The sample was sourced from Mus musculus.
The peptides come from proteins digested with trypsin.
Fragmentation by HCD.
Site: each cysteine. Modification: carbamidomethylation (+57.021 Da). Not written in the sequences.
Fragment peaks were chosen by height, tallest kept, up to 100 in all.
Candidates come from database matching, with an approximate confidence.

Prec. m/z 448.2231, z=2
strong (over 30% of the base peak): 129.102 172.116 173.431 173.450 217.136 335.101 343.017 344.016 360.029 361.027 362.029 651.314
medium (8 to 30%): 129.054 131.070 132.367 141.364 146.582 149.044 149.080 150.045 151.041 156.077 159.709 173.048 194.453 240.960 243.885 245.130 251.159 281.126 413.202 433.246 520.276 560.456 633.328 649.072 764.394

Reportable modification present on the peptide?
No modifications to list.

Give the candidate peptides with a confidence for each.
MLMSGTQK
Chance of being right: 0.98
Close rivals: none

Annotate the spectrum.
y1-H2O 129.102
a2 217.136
b2 245.130
y4 433.246
y5 520.276
y6 651.314
y7 764.394

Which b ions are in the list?
b2.